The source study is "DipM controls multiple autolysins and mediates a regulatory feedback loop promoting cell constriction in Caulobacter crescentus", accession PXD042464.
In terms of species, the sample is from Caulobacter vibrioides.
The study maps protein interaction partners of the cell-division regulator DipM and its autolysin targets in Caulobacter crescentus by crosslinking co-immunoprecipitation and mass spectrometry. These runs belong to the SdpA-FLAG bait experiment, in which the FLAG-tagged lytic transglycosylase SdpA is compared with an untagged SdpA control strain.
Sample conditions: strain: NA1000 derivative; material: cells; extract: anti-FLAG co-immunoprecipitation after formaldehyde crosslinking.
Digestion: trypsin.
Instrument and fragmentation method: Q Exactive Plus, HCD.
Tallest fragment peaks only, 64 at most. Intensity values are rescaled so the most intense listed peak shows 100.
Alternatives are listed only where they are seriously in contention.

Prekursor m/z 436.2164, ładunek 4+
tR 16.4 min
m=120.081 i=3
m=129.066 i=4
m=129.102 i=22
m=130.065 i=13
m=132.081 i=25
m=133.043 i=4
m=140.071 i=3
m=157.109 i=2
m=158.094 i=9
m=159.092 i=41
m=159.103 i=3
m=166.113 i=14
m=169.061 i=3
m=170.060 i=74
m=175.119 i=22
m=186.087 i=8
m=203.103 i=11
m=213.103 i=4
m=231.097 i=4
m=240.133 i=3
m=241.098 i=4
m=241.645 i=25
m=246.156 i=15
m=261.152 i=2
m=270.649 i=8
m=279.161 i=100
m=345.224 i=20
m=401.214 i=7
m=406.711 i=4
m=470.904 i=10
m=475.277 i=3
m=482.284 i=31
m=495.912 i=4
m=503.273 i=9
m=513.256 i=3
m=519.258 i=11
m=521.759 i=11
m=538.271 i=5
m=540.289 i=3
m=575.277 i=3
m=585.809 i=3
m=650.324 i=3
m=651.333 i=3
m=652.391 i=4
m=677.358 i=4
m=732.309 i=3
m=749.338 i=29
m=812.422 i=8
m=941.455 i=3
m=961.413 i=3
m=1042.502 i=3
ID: WAGQEKTEC(cam)GIHVAR
How sure: confident, 99%
Modified residues: carbamidomethylation on C9; Monoisotopic mass: 1740.8366 Da; Bond coverage: 11 of 14; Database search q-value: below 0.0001; From protein: Adenosine 5'-phosphosulfate reductase (cysH, A0A0H3C7B1); Precursor neutral mass: 1740.836 Da; Order not fixed by the main ion series: A2-Q4, G10-I11
Peak annotations:
m=120.081 i=3 ?
m=129.066 i=4 ?
m=129.102 i=22 ?
m=130.065 i=13 ?
m=132.081 i=25 ?
m=133.043 i=4 Imm-C(cam)
m=140.071 i=3 ?
m=157.109 i=2 y1-H2O
m=158.094 i=9 y1-NH3
m=159.092 i=41 Imm-W
m=159.103 i=3 ?
m=166.113 i=14 ?
m=169.061 i=3 ?
m=170.060 i=74 ?
m=175.119 i=22 y1
m=186.087 i=8 ?
m=203.103 i=11 ?
m=213.103 i=4 ?
m=231.097 i=4 ?
m=240.133 i=3 ?
m=241.098 i=4 ?
m=241.645 i=25 y4 2+
m=246.156 i=15 y2
m=261.152 i=2 ?
m=270.649 i=8 ?
m=279.161 i=100 ?
m=345.224 i=20 y3
m=401.214 i=7 ?
m=406.711 i=4 y7 2+
m=470.904 i=10 ?
m=475.277 i=3 ?
m=482.284 i=31 y4
m=495.912 i=4 ?
m=503.273 i=9 ?
m=513.256 i=3 ?
m=519.258 i=11 y14 3+
m=521.759 i=11 y9 2+
m=538.271 i=5 ?
m=540.289 i=3 ?
m=575.277 i=3 ?
m=585.809 i=3 y10 2+
m=650.324 i=3 y11 2+
m=651.333 i=3 ?
m=652.391 i=4 y6
m=677.358 i=4 ?
m=732.309 i=3 ?
m=749.338 i=29 ?
m=812.422 i=8 y7
m=941.455 i=3 y8
m=961.413 i=3 ?
m=1042.502 i=3 y9